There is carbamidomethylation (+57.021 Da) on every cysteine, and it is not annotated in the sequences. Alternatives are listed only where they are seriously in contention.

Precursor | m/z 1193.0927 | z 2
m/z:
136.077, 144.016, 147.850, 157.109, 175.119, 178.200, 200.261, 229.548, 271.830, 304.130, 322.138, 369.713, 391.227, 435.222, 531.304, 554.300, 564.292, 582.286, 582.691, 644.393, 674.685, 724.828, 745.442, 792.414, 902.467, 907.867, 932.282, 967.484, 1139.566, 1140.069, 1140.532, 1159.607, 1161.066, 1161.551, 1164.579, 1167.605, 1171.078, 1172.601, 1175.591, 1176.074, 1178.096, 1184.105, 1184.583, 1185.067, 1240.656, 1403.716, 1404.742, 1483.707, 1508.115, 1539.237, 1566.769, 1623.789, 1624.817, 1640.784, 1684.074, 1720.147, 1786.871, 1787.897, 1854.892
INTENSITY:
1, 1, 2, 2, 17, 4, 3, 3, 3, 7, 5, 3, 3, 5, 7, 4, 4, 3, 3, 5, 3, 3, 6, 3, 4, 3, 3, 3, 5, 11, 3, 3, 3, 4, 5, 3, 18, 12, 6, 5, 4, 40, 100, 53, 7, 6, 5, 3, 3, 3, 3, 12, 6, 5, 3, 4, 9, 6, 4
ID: YSALFYGYYNNQRTIGWLR
Confidence in the match: high
Modifications: none
Elemental formula: C113H157N29O29
Theoretical neutral mass: 2384.1702 Da
Error: +0.3 ppm
Measured neutral mass: 2384.171 Da
Order not fixed by the main ion series: Y1-A3, Y6-G7, Y8-R13, G16-L18
What each peak is: imm Y 136.077, y1-H2O 157.109, y1 175.119, b3-H2O 304.130, b3 322.138, b4 435.222, y4 531.304, a5 554.300, b5-H2O 564.292, b5 582.286, y5 644.393, y6 745.442, y12 2+ 792.414, y14 2+ 902.467, y15-NH3 2+ 967.484, precursor-H2O 2+ 1184.105, precursor-NH3 2+ 1184.583, y10-NH3 1240.656, y11-NH3 1403.716, y12-NH3 1566.769, y13-NH3 1623.789, y14-NH3 1786.871, b15 1854.892

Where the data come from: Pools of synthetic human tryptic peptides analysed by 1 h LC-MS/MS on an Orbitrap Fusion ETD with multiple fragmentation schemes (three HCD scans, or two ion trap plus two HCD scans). Conditions of this sample: run type: standard. Fragmentation by HCD. Sample: chemically synthesised peptides.